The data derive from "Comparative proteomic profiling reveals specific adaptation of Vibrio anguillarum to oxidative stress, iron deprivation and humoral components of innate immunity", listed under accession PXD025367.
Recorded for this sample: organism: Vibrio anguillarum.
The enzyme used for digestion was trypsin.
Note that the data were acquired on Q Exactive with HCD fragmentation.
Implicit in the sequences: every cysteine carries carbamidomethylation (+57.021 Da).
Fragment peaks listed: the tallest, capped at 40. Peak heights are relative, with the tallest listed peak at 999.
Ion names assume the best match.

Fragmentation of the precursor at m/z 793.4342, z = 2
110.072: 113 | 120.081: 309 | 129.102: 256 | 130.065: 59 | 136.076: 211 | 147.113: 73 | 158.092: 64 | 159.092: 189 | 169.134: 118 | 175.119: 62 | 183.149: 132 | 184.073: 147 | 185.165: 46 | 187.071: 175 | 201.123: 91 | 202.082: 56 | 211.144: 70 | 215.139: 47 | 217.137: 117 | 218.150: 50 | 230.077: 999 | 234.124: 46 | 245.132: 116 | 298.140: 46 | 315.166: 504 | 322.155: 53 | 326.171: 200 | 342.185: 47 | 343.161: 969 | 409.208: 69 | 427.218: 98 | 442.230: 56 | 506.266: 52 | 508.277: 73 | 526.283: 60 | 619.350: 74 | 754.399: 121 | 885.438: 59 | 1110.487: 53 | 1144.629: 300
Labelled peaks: 147.113: y1, 506.266: y4, 619.350: y5, 1144.629: y10, 230.077: b2, 343.161: b3, 442.230: b4, 129.102: y1-18, 202.082: a2, 315.166: a3, 183.149: int. PL-28, 201.123: int. TV, 211.144: int. PL, 217.137: int. MI-28, 245.132: int. MI, 326.171: int. PLD, 427.218: int. PLDT
Plausible peptides:
* (carb)-GELVPLDTVLDMIK 40%